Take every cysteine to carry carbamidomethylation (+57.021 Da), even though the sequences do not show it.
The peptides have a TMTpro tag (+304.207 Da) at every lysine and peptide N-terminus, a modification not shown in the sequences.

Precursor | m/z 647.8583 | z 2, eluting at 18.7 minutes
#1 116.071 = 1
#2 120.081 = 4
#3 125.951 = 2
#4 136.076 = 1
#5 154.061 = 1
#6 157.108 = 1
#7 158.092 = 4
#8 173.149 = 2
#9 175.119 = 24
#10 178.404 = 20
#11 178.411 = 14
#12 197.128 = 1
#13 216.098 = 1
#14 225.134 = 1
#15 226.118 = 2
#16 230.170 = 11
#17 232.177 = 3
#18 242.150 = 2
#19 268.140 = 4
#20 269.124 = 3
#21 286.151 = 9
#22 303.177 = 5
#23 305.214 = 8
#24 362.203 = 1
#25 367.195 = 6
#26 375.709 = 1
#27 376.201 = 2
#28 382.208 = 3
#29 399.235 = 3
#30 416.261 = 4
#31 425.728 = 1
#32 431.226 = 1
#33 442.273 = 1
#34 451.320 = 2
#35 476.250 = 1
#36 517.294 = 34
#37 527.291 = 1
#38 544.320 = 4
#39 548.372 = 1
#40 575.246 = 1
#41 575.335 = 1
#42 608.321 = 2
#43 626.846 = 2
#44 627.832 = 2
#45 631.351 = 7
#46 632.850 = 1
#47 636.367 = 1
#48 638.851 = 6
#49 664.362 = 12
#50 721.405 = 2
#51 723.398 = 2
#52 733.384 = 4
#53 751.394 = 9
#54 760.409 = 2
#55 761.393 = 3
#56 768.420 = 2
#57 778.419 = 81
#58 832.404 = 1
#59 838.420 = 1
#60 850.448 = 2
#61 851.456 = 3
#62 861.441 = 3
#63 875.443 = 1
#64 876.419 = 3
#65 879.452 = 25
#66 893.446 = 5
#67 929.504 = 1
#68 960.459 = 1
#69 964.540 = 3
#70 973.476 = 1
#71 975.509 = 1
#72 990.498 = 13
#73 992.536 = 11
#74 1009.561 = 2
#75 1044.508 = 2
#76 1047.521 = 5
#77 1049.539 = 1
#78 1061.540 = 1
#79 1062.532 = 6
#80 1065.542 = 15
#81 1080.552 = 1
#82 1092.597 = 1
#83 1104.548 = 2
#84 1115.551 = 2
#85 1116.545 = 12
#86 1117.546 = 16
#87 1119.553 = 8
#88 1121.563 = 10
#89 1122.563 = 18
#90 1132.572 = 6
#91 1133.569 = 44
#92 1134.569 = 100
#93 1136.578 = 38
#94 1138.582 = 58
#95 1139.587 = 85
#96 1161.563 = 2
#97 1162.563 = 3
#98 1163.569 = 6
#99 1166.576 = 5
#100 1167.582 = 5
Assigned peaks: 175.119 (y1), 303.177 (y2), 416.261 (y3), 544.320 (y4), 631.351 (y5), 778.419 (y6), 893.446 (y7), 517.294 (b2), 664.362 (b3), 751.394 (b4), 879.452 (b5), 992.536 (b6), 157.108 (y1-H2O), 158.092 (y1-NH3), 286.151 (y2-NH3), 399.235 (y3-NH3), 527.291 (y4-NH3), 760.409 (y6-H2O), 761.393 (y6-NH3), 875.443 (y7-H2O), 876.419 (y7-NH3), 733.384 (b4-H2O), 861.441 (b5-H2O), 975.509 (b6-NH3), 636.367 (a3), 723.398 (a4), 851.456 (a5), 964.540 (a6), 638.851 (precursor-H2O++), 476.250 (int. FSQL), 120.081 (F immonium), 305.214 (tag ion)
Assignment: PDFSQLQR
Assignment confidence: 99%
Could also be: n/a
Modified residues: only the fixed ones; Molecular formula: C51[13C]7H92N14[15N]2O17; Backbone bonds with an ion: 7 of 7; Protein's organism: Homo sapiens; Precursor neutral mass: 1293.702 Da

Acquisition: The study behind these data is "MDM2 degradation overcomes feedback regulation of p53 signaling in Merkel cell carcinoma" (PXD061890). The sample derives from Homo sapiens. Digestion of the proteins employed trypsin. Precursors were fragmented using HCD; instrument: Orbitrap Fusion Lumos.